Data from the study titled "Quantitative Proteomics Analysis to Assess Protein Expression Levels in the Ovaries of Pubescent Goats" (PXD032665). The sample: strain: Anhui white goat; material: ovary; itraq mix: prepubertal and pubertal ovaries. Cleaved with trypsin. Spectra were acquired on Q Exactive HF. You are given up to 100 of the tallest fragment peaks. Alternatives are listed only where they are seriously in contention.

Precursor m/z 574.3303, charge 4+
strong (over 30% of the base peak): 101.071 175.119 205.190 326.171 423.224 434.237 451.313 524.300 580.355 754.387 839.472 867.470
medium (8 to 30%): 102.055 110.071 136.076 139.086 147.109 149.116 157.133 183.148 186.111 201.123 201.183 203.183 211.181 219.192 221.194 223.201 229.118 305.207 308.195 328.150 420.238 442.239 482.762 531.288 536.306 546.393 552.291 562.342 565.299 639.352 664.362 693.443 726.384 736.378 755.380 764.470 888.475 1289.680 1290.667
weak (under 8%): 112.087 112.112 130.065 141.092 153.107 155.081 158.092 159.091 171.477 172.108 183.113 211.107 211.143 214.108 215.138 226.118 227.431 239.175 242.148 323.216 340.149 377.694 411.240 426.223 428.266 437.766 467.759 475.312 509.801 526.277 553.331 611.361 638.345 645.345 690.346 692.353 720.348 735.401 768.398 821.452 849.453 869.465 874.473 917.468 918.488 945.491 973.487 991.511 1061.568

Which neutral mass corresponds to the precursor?
In daltons, 2293.292, from (m/z − 1.00728) × 4.

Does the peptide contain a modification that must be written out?
Yes. Present: an iTRAQ 8-plex tag on K19.

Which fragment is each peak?
| m/z | ion |
|---|---|
| 451.313 | y1 |
| 580.355 | y2 |
| 693.443 | y3 |
| 764.470 | y4 |
| 229.118 | b2 |
| 442.239 | b4 |
| 754.387 | b8 |
| 377.694 | b8++ |
| 867.470 | b9 |
| 434.237 | b9++ |
| 482.762 | b10++ |
| 1061.568 | b11 |
| 531.288 | b11++ |
| 1289.680 | b13 |
| 645.345 | b13++ |
| 562.342 | y2-H2O |
| 437.766 | y5-H2O++ |
| 211.107 | b2-H2O |
| 736.378 | b8-H2O |
| 849.453 | b9-H2O |
| 201.123 | a2 |
| 726.384 | a8 |
| 839.472 | a9 |
| 226.118 | internal PGA |
| 308.195 | internal LPP |
| 326.171 | internal PLD |
| 423.224 | internal PPLD |
| 536.306 | internal PPLDL |
| 638.345 | internal PLDLQA |
| 664.362 | internal PPLDLQ |
| 101.071 | imm(Q) |
| 102.055 | imm(E) |
| 112.087 | imm(R-NH3) |

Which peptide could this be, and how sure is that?
#1 VEGRPGASLPPLDLQALEK(+304.21) (0.99)